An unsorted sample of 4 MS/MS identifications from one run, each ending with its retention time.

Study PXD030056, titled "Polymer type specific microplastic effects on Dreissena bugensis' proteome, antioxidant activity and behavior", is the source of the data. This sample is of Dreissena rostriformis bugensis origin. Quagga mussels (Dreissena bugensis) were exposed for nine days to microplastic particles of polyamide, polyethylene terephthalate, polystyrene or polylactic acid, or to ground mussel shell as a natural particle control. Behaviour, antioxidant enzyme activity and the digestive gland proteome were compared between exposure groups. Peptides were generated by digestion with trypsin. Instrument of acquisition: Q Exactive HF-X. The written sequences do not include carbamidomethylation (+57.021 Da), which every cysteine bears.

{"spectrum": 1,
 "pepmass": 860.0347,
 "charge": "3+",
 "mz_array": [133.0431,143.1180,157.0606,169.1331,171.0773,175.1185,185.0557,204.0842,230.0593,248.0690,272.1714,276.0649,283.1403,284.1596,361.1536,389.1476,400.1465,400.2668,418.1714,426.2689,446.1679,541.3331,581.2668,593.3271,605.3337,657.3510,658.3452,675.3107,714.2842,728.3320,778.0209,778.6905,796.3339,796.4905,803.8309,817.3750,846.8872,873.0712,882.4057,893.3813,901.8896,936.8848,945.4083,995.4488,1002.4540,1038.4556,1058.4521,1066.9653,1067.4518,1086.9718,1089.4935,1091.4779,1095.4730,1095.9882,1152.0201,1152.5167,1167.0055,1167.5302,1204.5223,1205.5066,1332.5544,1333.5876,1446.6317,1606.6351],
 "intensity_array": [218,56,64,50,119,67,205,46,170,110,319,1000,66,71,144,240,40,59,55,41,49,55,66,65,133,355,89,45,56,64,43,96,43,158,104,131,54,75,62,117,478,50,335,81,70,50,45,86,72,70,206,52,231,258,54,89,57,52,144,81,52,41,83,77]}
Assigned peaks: 175.1185 -> y1 | 272.1714 -> y2 | 400.2668 -> y3 | 657.3510 -> y5 | 817.3750 -> y6 | 1002.4540 -> y8 | 1089.4935 -> y9 | 1204.5223 -> y10 | 1446.6317 -> y12 | 1606.6351 -> y13 | 803.8309 -> y13^2 | 901.8896 -> y15^2 | 945.4083 -> y16^2 | 1038.4556 -> y18^2 | 1066.9653 -> y19^2 | 1095.4730 -> y20^2 | 1152.0201 -> y21^2 | 276.0649 -> b2 | 389.1476 -> b3 | 446.1679 -> b4 | 893.3813 -> y15-17^2 | 936.8848 -> y16-17^2 | 1058.4521 -> y19-17^2 | 1086.9718 -> y20-17^2 | 133.0431 -> a1 | 248.0690 -> a2 | 361.1536 -> a3 | 284.1596 -> int(VSP) | 714.2842 -> int(PVCNQD) | 1152.5167 -> y21^2 M+1
Candidate: CDIGGSVSPVCNQDSGQCPCKPR
How sure: high
Other contenders: none found
Elution time: 57.3 minutes

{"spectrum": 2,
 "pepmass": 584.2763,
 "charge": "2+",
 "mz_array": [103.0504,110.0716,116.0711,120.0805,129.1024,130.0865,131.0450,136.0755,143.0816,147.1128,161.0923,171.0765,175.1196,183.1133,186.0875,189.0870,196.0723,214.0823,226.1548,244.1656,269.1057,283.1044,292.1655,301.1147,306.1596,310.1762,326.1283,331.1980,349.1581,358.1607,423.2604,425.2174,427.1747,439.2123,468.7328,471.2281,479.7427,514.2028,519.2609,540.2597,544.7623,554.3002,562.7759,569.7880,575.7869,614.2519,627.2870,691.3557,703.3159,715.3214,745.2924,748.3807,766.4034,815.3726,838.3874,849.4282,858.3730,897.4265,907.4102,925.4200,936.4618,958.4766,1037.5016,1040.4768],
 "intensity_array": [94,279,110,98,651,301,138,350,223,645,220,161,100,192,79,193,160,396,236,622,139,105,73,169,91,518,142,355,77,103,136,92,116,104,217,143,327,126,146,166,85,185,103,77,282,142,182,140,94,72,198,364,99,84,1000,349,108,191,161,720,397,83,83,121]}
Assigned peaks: 147.1128 -> y1 | 310.1762 -> y2 | 423.2604 -> y3 | 554.3002 -> y4 | 691.3557 -> y5 | 748.3807 -> y6 | 849.4282 -> y7 | 425.2174 -> y7^2 | 936.4618 -> y8 | 468.7328 -> y8^2 | 1037.5016 -> y9 | 519.2609 -> y9^2 | 131.0450 -> b1 | 614.2519 -> b6 | 745.2924 -> b7 | 858.3730 -> b8 | 129.1024 -> y1-18 | 130.0865 -> y1-17 | 292.1655 -> y2-18 | 214.0823 -> b2-18 | 301.1147 -> b3-18 | 103.0504 -> a1 | 326.1283 -> int(GHM) | 427.1747 -> int(TGHM) | 439.2123 -> int(GHMI) | 110.0716 -> immonium H | 136.0755 -> immonium Y
Candidate: (carb)-STSTGHMIYK
How sure: fairly high
Other contenders: none found
Elution time: 48.3 minutes

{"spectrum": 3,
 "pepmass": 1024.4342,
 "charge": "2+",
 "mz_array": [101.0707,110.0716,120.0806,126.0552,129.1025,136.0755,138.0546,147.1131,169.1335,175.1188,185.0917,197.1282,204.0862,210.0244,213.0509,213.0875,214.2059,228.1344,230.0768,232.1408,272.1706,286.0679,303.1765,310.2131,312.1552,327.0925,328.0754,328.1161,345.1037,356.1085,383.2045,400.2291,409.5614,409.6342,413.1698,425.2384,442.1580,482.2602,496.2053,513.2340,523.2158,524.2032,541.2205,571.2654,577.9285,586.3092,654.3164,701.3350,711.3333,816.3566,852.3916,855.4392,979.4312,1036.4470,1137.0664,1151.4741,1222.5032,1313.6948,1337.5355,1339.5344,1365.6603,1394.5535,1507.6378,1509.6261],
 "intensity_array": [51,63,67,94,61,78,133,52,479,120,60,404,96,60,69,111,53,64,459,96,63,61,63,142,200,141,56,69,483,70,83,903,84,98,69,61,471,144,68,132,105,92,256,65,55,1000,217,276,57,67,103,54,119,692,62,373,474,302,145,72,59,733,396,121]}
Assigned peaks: 175.1188 -> y1 | 232.1408 -> y2 | 303.1765 -> y3 | 400.2291 -> y4 | 586.3092 -> y5 | 701.3350 -> y6 | 816.3566 -> y7 | 979.4312 -> y8 | 1036.4470 -> y9 | 1151.4741 -> y10 | 1222.5032 -> y11 | 1337.5355 -> y12 | 1394.5535 -> y13 | 1507.6378 -> y14 | 852.3916 -> y16^2 | 230.0768 -> b2 | 345.1037 -> b3 | 442.1580 -> b4 | 541.2205 -> b5 | 654.3164 -> b6 | 711.3333 -> b7 | 383.2045 -> y4-17 | 213.0509 -> b2-17 | 327.0925 -> b3-18 | 328.0754 -> b3-17 | 523.2158 -> b5-18 | 524.2032 -> b5-17 | 169.1335 -> int(PV-28) | 185.0917 -> int(DP-28) | 197.1282 -> int(PV) | 213.0875 -> int(DP) | 310.2131 -> int(PVL) | 312.1552 -> int(DPV) | 328.1161 -> int(DDP) | 425.2384 -> int(DPVL) | 482.2602 -> int(PVLGD) | 136.0755 -> immonium Y
Candidate: NDDPVLGDAN(deam)GYDDWPAGR
How sure: high
Other contenders: none found
Elution time: 108.8 minutes

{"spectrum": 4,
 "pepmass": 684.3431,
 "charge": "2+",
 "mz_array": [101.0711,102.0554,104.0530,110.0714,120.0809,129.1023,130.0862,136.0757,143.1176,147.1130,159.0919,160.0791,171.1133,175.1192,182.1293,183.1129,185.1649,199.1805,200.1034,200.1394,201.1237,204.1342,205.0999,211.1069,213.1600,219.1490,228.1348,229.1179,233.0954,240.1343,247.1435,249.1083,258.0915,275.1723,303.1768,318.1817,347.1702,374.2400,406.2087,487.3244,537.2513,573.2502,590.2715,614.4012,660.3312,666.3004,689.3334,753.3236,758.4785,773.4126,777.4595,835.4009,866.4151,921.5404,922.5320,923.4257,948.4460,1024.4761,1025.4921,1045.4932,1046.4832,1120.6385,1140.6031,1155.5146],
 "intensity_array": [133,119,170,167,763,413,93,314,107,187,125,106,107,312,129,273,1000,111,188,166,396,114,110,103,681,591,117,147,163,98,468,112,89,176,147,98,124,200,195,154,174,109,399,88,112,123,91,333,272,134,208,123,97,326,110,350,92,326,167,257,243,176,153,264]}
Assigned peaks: 147.1130 -> y1 | 204.1342 -> y2 | 275.1723 -> y3 | 406.2087 -> y4 | 537.2513 -> y5 | 666.3004 -> y6 | 753.3236 -> y7 | 866.4151 -> y8 | 923.4257 -> y9 | 1024.4761 -> y10 | 1155.5146 -> y11 | 213.1600 -> b2 | 129.1023 -> y1-18 | 130.0862 -> y1-17 | 185.1649 -> a2 | 102.0554 -> immonium E | 104.0530 -> immonium M
Candidate: IVMTGISEMMAGK
How sure: high
Other contenders: none found
Elution time: 104.8 minutes